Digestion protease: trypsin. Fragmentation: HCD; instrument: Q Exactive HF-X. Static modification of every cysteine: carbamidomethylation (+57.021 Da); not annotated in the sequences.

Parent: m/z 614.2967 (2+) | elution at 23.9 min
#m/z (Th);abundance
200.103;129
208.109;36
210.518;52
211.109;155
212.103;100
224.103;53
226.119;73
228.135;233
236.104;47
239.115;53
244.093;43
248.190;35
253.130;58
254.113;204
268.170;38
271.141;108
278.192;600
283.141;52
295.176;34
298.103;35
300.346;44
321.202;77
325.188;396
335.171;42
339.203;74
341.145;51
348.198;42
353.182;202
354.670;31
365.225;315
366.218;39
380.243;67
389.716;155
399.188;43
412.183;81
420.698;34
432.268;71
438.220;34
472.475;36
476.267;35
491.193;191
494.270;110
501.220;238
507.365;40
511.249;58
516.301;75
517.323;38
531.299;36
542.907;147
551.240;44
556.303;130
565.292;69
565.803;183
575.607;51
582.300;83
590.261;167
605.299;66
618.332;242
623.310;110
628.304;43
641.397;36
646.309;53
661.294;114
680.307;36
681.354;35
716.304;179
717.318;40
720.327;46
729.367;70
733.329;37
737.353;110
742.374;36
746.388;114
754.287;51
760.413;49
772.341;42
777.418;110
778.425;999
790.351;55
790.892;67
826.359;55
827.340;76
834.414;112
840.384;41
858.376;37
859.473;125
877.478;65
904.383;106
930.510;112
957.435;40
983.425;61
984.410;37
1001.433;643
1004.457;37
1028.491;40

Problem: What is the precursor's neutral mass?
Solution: That works out to 1226.579 Da: (m/z − 1.00728) × 2.

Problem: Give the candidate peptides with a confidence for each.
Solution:
1. QAALQGEAT(ph)PR(+6) (very high, 99%)

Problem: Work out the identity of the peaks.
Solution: {"b2+": 200.103, "b3-H2O+": 253.130, "b3-NH3+": 254.113, "b3+": 271.141, "y2+": 278.192, "b4-H2O+": 366.218, "y4-H3PO4+": 432.268, "b5-H2O+": 494.270, "parent-H2O++": 605.299, "y6-H3PO4+": 618.332, "y6+": 716.304, "y7-H3PO4+": 746.388, "y7-H2O+": 826.359, "y7-NH3+": 827.340, "y8-H3PO4+": 859.473, "y9-H3PO4+": 930.510, "y9+": 1028.491}

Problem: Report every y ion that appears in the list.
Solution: y2, y6 and y9.

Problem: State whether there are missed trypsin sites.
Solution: There are none.

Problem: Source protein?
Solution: Peroxynitrite isomerase THAP4 (THAP4, Q8WY91), residues 146 to 156.